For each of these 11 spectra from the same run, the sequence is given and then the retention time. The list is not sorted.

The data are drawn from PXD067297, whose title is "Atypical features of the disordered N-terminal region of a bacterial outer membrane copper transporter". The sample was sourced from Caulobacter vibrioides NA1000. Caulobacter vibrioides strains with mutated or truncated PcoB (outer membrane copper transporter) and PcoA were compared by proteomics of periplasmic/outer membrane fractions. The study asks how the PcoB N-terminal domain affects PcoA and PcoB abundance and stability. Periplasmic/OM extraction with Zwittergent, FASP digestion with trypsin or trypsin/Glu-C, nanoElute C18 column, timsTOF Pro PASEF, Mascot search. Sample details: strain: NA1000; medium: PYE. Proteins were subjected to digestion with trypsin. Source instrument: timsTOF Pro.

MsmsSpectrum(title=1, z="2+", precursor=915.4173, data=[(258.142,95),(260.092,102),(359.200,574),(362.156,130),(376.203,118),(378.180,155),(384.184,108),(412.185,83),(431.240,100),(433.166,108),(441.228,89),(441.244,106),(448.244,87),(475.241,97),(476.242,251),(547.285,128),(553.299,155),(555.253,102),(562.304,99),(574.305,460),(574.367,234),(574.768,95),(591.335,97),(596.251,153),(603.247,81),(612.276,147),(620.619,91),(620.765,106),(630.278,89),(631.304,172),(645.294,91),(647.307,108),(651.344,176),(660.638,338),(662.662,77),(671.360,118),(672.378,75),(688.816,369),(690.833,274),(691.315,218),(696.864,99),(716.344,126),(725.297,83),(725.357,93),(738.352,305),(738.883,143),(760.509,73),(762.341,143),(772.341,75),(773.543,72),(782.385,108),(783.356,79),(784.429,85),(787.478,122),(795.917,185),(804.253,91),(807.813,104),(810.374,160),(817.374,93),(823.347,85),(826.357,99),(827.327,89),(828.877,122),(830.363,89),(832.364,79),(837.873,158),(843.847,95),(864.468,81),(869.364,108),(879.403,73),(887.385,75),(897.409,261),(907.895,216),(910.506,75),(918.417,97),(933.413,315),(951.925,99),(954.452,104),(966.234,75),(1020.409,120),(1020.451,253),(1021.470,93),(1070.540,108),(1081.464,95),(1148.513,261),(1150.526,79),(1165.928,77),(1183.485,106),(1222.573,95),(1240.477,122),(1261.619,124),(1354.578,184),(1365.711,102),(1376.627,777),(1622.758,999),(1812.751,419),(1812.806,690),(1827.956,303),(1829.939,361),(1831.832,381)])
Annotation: 359.200 [y3 +PSR] | 691.315 [y6 +TC(cam)A] | 762.341 [y7 +A] | 933.413 [y9 +GN] | 1020.451 [y10 +S] | 1183.485 [y11 +Y] | 620.765 [y12^2 +G] | 1354.578 [y13 +N] | 258.142 [b3 +GVT] | 476.242 [b5 +FA] | 647.307 [b7 +NG] | 810.374 [b8 +Y] | 897.409 [b9 +S] | 630.278 [b7-17] | 879.403 [b9-18]
Proposed sequence: GVTFANGYSGNATC(cam)APSR - 0.99
tR = 24.8 min

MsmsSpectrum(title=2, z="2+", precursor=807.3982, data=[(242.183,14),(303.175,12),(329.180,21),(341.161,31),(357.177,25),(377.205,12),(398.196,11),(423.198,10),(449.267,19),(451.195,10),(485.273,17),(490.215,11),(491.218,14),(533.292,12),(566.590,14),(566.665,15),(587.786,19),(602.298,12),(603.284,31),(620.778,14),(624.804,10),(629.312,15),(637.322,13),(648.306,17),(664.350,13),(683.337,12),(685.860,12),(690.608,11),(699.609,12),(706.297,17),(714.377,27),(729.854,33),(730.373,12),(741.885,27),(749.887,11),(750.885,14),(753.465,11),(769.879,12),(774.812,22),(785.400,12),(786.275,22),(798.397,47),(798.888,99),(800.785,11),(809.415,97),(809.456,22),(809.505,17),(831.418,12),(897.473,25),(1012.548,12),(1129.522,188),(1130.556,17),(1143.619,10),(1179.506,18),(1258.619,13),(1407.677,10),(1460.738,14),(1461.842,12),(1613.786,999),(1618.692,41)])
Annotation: 341.161 [y3 +NAH] | 603.284 [y5 +YV] | 1129.522 [y10] | 629.312 [y11^2 +K] | 685.860 [y12^2 +L] | 714.377 [y13^2 +G] | 749.887 [y14^2 +A] | 357.177 [b4] | 485.273 [b5 +K] | 897.473 [b9] | 587.786 [b11^2 +NY] | 637.322 [b12^2 +V] | 729.854 [b14^2 +NA] | 423.198 [y4-17] | 329.180 [a4] | 798.397 [precursor-18^2] | 798.888 [precursor-17^2] | 1613.786 [precursor]
Proposed sequence: DAGLKPSDINYVNAH - 0.99
tR = 26.3 min

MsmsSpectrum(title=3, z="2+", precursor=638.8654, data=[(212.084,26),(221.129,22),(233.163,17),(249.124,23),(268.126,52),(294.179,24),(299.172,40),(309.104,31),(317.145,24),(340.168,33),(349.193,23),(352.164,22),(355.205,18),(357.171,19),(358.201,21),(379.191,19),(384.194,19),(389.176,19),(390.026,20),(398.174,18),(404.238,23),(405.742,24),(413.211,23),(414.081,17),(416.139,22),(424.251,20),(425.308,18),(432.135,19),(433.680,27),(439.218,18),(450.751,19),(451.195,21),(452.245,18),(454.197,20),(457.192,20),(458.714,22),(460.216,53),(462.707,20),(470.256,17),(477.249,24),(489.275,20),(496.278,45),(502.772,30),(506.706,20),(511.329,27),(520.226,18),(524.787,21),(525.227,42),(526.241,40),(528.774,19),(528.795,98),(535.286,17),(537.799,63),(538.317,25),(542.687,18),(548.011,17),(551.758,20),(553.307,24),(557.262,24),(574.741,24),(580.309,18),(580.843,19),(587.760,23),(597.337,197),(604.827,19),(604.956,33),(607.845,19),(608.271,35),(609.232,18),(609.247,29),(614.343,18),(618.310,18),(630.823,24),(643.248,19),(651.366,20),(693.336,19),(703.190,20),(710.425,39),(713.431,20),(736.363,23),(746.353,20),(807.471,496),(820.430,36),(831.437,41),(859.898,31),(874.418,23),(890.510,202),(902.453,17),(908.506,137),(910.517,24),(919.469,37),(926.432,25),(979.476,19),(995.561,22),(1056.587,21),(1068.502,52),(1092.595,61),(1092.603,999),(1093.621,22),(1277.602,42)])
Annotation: 597.337 [y5] | 710.425 [y6 +L] | 807.471 [y7 +P] | 404.238 [y7^2] | 908.506 [y8 +T] | 995.561 [y9 +S] | 1092.603 [y10 +P] | 470.256 [b5] | 580.309 [y5-17] | 890.510 [y8-18] | 489.275 [y9-18^2] | 537.799 [y10-18^2] | 452.245 [b5-18] | 496.278 [internal-PSTPL]
Proposed sequence: ALPSTPLPEVPR - 0.99
tR = 35.9 min

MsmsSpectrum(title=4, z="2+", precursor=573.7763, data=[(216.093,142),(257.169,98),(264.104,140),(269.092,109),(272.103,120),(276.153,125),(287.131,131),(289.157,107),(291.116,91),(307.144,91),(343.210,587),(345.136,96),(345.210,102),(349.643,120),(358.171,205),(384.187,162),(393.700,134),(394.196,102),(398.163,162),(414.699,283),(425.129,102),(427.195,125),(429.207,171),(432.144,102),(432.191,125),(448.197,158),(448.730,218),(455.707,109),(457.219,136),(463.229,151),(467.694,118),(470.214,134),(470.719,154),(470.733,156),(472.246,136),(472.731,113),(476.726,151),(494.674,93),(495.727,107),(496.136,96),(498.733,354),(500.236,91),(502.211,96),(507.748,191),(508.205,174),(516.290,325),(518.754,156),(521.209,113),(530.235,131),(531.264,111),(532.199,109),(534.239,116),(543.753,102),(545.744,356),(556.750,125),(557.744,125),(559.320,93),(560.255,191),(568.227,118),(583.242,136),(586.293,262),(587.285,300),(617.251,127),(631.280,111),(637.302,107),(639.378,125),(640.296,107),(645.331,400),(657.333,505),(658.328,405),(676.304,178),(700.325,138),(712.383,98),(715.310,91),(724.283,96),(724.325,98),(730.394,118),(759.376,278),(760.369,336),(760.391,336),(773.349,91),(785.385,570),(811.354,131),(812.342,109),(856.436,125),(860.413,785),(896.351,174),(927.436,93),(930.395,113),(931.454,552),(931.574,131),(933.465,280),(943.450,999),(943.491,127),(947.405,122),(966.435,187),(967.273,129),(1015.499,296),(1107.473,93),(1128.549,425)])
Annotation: 289.157 [y2 +NR] | 516.290 [y4 +NL] | 645.331 [y5 +Q(deam)] | 759.376 [y6 +N] | 860.413 [y7 +T] | 931.454 [y8 +A] | 287.131 [b3 +NTA] | 631.280 [b6 +TNQ(deam)] | 457.219 [y8-18^2] | 1015.499 [y9-17] | 507.748 [y9-18^2]
Proposed sequence: NTATNQ(deam)NLNR - 0.95
tR = 13.9 min

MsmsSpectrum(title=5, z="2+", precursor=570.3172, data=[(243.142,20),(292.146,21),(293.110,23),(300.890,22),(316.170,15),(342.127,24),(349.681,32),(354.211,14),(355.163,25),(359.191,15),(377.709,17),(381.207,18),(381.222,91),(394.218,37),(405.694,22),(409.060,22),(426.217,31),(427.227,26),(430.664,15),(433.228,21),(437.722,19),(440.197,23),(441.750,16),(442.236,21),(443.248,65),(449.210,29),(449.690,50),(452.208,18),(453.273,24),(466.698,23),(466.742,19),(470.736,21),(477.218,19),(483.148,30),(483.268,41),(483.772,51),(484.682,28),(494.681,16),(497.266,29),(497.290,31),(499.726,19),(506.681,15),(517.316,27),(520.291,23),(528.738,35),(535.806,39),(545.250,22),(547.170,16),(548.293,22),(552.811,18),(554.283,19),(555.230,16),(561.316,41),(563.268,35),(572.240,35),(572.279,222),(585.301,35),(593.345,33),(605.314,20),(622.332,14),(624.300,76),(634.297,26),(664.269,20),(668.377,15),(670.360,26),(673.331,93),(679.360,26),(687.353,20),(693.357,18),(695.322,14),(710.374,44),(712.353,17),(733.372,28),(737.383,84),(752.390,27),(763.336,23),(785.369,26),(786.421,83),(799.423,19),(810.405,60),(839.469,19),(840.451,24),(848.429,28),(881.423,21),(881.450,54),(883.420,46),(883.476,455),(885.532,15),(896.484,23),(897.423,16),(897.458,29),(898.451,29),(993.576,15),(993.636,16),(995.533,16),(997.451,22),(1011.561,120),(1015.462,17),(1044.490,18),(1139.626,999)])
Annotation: 786.421 [y7] | 883.476 [y8 +P] | 442.236 [y8^2] | 1011.561 [y9 +K] | 354.211 [b4] | 548.293 [b6 +GH] | 605.314 [b7 +G] | 733.372 [b8 +Q] | 497.266 [b10^2 +FL] | 517.316 [y4-18] | 561.316 [precursor-18^2] | 1139.626 [precursor]
Proposed sequence: AGKPGHGQFLK - 0.99
tR = 15.8 min

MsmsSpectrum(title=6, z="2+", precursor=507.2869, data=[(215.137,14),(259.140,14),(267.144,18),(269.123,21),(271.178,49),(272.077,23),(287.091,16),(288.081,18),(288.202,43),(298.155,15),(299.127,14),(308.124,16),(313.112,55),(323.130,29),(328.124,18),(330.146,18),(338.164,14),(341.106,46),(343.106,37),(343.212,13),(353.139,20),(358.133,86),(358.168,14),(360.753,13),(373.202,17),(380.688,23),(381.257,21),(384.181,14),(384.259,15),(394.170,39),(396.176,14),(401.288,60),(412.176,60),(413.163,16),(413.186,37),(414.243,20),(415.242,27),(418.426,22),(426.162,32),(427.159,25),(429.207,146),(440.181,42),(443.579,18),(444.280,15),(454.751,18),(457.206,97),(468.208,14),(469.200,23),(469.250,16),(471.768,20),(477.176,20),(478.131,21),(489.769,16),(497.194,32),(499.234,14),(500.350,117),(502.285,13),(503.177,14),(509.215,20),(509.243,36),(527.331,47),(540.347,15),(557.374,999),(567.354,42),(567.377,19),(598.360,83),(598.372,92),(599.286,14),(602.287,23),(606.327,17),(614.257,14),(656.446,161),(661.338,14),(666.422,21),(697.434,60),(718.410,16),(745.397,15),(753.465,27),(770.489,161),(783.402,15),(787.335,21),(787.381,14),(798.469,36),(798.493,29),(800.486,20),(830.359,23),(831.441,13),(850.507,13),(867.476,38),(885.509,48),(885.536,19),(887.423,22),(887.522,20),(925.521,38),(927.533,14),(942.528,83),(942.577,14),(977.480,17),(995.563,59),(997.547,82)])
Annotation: 288.202 [y2 +LR] | 401.288 [y3 +L] | 500.350 [y4 +V] | 557.374 [y5 +G] | 656.446 [y6 +V] | 770.489 [y7 +N] | 885.509 [y8 +D] | 942.528 [y9 +G] | 471.768 [y9^2] | 358.133 [b4] | 457.206 [b5 +V] | 271.178 [y2-17] | 384.259 [y3-17] | 540.347 [y5-17] | 753.465 [y7-17] | 925.521 [y9-17] | 341.106 [b4-17] | 440.181 [b5-17] | 497.194 [b6-17] | 429.207 [a5]
Proposed sequence: AGDNVGVLLR - 0.99
tR = 30.5 min

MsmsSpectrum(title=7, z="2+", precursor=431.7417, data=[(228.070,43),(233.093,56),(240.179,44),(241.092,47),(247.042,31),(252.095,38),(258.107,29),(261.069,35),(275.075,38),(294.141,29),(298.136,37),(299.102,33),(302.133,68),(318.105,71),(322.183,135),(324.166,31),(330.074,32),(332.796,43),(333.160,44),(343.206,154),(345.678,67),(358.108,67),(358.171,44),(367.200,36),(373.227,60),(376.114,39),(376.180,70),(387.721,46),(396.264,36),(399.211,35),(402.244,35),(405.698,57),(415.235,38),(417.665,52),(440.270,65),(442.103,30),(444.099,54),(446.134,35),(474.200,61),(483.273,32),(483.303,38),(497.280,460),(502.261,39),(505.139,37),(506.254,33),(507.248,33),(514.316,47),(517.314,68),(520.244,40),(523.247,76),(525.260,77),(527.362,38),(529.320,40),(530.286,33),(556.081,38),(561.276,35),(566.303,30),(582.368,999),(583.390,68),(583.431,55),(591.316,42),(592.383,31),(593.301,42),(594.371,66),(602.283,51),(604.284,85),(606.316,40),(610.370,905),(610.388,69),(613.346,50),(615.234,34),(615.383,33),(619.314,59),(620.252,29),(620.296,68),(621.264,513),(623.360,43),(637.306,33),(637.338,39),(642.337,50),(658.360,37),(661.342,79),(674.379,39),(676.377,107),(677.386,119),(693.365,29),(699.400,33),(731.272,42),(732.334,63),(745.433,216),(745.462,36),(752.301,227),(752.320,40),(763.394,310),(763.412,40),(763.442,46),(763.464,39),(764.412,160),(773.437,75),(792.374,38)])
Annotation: 676.377 [y6] | 763.412 [y7 +S] | 343.206 [b3 +VSR] | 440.270 [b4 +P] | 497.280 [b5 +G] | 610.370 [b6 +I] | 773.437 [b7 +Y] | 745.433 [a7]
Proposed sequence: VSRPGIYA - 0.99
tR = 22.0 min

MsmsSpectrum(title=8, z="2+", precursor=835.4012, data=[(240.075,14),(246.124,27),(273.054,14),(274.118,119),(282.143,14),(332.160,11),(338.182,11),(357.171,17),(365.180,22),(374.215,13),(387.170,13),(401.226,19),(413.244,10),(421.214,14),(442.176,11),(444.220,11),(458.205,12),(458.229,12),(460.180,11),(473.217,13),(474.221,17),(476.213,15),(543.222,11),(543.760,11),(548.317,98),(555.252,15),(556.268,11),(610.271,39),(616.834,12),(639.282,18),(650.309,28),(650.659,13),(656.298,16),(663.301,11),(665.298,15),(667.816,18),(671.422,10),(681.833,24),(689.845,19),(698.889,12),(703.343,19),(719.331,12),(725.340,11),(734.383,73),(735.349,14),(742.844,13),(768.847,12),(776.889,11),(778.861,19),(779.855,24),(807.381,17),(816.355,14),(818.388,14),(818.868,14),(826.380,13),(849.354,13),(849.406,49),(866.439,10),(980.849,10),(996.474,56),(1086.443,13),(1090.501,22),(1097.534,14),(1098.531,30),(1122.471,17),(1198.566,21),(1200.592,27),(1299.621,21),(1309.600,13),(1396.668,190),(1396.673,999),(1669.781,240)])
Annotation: 338.182 [y2 +YR] | 548.317 [y4 +PL] | 734.383 [y6 +GE] | 849.406 [y7 +D] | 996.474 [y8 +F] | 1097.534 [y9 +T] | 1198.566 [y10 +T] | 1299.621 [y11 +T] | 650.309 [y11^2] | 1396.673 [y12 +P] | 778.861 [y13^2 +C(cam)] | 274.118 [b2 +LC(cam)] | 1122.471 [b10] | 689.845 [y12-18^2] | 555.252 [b5-18] | 656.298 [b6-18] | 246.124 [a2] | 826.380 [precursor-18^2] | 1669.781 [precursor]
Proposed sequence: LC(cam)PTTTFDGEPLYR - 0.99
tR = 34.9 min

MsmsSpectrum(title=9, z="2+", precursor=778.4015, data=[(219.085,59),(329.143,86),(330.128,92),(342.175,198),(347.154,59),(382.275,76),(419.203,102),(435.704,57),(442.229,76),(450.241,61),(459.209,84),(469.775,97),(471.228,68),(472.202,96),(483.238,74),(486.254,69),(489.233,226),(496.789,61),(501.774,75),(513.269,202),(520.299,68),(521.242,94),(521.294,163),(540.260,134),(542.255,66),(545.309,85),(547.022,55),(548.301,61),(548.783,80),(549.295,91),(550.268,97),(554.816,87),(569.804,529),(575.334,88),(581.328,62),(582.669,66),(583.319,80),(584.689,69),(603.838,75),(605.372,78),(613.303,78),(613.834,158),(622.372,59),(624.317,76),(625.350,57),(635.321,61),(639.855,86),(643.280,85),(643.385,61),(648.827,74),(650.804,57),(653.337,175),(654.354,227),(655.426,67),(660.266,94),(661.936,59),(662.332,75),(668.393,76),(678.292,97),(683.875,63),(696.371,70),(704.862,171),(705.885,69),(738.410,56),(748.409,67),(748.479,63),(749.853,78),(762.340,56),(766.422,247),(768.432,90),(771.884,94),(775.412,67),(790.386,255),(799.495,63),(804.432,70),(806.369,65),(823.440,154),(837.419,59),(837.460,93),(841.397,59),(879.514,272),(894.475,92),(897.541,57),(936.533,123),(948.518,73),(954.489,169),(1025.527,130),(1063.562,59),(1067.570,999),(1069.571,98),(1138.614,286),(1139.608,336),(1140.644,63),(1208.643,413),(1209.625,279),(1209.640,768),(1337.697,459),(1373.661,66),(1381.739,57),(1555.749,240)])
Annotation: 347.154 [y3 +QAE] | 489.233 [y5 +AA] | 790.386 [y8 +LGM] | 540.260 [b5] | 653.337 [b6 +L] | 766.422 [b7 +I] | 879.514 [b8 +L] | 936.533 [b9 +G] | 1067.570 [b10 +M] | 1138.614 [b11 +A] | 569.804 [b11^2] | 1209.640 [b12 +A] | 1337.697 [b13 +Q] | 704.862 [b14^2 +A] | 329.143 [y3-18] | 330.128 [y3-17] | 471.228 [y5-18] | 472.202 [y5-17] | 660.266 [y7-17] | 635.321 [b6-18] | 748.409 [b7-18] | 696.371 [b14-17^2] | 625.350 [a6] | 342.175 [internal-AAQA] | 1139.608 [b11 iso1]
Proposed sequence: IAMSHLILGMAAQAE - 0.99
tR = 49.4 min

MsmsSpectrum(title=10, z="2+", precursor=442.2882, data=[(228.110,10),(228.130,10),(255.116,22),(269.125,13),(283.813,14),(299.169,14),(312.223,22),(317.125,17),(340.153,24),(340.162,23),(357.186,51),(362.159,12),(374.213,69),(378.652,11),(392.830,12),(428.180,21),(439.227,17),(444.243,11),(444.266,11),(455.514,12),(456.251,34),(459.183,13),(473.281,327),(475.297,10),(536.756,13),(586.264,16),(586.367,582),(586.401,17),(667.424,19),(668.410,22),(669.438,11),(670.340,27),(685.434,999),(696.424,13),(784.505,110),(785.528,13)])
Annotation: 374.213 [y3 +QAR] | 473.281 [y4 +V] | 586.367 [y5 +L] | 685.434 [y6 +V] | 784.505 [y7 +V] | 357.186 [y3-17] | 456.251 [y4-17] | 668.410 [y6-17] | 299.169 [internal-VQA]
Proposed sequence: VVVLVQAR - 0.99
tR = 26.7 min

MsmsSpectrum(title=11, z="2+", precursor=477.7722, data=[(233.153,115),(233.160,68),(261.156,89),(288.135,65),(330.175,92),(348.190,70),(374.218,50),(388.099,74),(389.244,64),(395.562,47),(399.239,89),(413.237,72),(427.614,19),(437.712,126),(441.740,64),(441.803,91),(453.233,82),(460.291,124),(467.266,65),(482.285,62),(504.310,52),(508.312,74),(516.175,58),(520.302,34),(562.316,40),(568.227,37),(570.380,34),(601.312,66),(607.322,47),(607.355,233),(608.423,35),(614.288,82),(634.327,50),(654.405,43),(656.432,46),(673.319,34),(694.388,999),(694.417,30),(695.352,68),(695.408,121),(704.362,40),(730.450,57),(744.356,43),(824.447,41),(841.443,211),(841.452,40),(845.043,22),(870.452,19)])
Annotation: 389.244 [y3 +ITR] | 460.291 [y4 +A] | 607.355 [y5 +F] | 694.388 [y6 +S] | 841.452 [y7 +F] | 261.156 [b2 +LF] | 348.190 [b3 +S] | 330.175 [b3-18] | 233.160 [a2]
Proposed sequence: LFSFAITR - 0.99
tR = 42.8 min